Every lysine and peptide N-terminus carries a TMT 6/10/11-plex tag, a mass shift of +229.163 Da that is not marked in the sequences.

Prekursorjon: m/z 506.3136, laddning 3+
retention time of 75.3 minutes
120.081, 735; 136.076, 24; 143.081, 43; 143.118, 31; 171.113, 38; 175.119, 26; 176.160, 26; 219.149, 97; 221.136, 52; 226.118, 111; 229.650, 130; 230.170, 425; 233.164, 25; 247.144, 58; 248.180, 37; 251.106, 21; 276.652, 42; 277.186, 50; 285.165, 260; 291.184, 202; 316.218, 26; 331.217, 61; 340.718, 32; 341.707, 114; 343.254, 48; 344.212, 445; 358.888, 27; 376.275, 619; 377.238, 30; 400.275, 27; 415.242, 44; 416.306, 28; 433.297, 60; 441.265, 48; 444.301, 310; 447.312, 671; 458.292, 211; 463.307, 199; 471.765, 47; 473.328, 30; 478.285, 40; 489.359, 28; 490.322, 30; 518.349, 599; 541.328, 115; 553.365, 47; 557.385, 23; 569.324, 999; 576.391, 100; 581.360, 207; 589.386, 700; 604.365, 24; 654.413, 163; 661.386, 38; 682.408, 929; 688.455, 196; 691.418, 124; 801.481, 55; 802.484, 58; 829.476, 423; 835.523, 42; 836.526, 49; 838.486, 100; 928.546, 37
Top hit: NPQIFVAAAK 99%
Precursor mass error: +0.7 ppm
Share of listed intensity explained: 71%
Bond coverage: 9 of 9
Protein's organism: Drosophila melanogaster
Stretches of unproven order: none
What each peak is: 120.081 Imm-F, 143.081 internal AA, 143.118 internal VA-CO, 171.113 internal VA, 219.149 internal FV-CO, 226.118 internal PQ, 230.170 tag ion, 247.144 internal FV, 316.218 a1, 344.212 b1, 376.275 y1, 441.265 b2, 447.312 y2, 518.349 y3, 541.328 a3, 569.324 b3, 589.386 y4, 654.413 a4, 682.408 b4, 688.455 y5, 801.481 a5, 829.476 b5, 835.523 y6, 928.546 b6

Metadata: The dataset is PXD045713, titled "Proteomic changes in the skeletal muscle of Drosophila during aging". The material is from Drosophila melanogaster. Proteins were proteolysed with trypsin. Mass spectrometer: Orbitrap Fusion. Fragmentation method: HCD.